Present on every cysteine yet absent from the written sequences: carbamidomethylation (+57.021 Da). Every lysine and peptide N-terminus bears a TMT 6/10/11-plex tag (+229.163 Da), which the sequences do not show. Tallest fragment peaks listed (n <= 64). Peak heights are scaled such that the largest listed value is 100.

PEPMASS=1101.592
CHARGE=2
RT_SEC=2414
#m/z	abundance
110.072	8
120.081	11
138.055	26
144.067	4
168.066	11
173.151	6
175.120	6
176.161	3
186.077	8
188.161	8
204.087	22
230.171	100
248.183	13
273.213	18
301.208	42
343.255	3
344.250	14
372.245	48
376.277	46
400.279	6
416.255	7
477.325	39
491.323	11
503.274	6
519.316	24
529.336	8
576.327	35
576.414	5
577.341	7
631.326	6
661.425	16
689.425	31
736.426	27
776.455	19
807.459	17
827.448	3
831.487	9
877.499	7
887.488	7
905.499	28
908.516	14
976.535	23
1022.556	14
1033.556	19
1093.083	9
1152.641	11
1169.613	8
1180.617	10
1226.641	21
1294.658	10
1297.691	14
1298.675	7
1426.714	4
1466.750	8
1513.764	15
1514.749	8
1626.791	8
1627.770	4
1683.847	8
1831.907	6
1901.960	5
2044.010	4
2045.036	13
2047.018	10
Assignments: 376.28: y1 +K, 477.33: y2 +T, 736.43: y4 +CV, 807.46: y5 +A, 908.52: y6 +T, 1022.56: y7 +N, 1169.61: y8 +F, 1226.64: y9 +G, 1297.69: y10 +A, 1426.71: y11 +E, 1513.76: y12 +S, 1683.85: y14 +GL, 1901.96: y16 +AF, 301.21: b1 +A, 372.25: b2 +A, 519.32: b3 +F, 576.33: b4 +G, 689.43: b5 +L, 776.46: b6 +S, 905.50: b7 +E, 976.54: b8 +A, 1033.56: b9 +G, 1180.62: b10 +F, 1294.66: b11 +N, 1466.75: b13 +TA, 1626.79: b14 +C, 887.49: b7-H2O, 273.21: a1, 344.25: a2, 491.32: a3, 661.43: a5, 877.50: a7, 1093.08: precursor-NH3 2+, 120.08: F immonium, 230.17: whole tag
Likeliest peptide: AAFGLSEAGFNTACVTK (0.99)
Calculated monoisotopic mass: 2201.1556 Da
Bonds covered: 16 of 16
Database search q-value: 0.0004
Protein: Succinate dehydrogenase [ubiquinone] flavoprotein subunit, mitochondrial (SDHA, P31040)
Taxon: Homo sapiens
Order not fixed by the main ion series: none

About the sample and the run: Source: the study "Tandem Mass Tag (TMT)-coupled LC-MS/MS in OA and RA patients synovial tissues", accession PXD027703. Species of origin: Homo sapiens. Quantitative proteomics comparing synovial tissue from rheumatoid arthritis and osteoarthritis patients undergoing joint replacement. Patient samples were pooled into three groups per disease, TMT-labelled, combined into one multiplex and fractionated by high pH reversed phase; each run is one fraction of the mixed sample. Experimental condition: run type: fraction series; material: synovial tissue; mixed groups: rheumatoid arthritis pools and osteoarthritis pools; extract: high pH reversed-phase peptide fraction. The enzyme used for digestion was trypsin. Data were collected with HCD fragmentation on Q Exactive.